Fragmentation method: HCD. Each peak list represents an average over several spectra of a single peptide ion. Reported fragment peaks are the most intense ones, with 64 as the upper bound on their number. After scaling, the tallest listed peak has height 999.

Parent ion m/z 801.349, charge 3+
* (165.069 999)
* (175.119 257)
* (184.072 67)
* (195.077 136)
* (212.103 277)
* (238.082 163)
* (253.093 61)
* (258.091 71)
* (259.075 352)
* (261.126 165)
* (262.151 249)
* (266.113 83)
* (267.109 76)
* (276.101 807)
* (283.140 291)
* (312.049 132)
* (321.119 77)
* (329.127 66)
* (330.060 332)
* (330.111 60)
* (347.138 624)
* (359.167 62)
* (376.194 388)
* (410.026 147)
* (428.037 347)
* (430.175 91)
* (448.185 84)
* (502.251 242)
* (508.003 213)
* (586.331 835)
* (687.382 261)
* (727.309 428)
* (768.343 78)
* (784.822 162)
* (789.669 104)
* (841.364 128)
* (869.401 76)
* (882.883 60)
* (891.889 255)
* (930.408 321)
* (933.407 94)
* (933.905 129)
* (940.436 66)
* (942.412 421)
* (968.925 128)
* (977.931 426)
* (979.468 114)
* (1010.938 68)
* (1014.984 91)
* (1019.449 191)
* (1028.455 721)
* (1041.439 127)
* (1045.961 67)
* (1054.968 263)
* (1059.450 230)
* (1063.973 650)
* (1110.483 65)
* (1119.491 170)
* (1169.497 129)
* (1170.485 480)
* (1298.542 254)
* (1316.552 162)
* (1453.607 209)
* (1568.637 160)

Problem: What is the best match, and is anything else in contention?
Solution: M[Oxidation]QATATTLDHEQEY[Phospho]TPINSR
Reliability: 0.99

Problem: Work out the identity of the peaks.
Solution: y1 175.12; b2-CH4SO 212.10; internal-DH 253.09; b2-H2O 258.09; b2-NH3 259.08; y2 262.15; internal-HE 267.11; b2 276.10; b3-CH4SO 283.14; b3-H2O 329.13; b3-NH3 330.11; b3 347.14; y3-NH3 359.17; y3 376.19; b4-H2O 430.18; b4 448.19; y5 586.33; y6 687.38; y11++ 727.31; y12++ 784.82; y13++ 841.36; y14-H2O++ 882.88; y14++ 891.89; y7 930.41; y15-H2O++ 933.41; y15-NH3++ 933.91; y15++ 942.41; y16-H2O++ 968.93; y16++ 977.93; y17-H2O++ 1019.45; y17++ 1028.46; y8-H2O 1041.44; y18-H2O++ 1054.97; y8 1059.45; y18++ 1063.97; y19-NH3++ 1119.49; y9-H2O 1169.50; y9-NH3 1170.49; y10-H2O 1298.54; y10 1316.55; y11 1453.61; y12 1568.64

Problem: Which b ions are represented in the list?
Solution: b2, b3 and b4.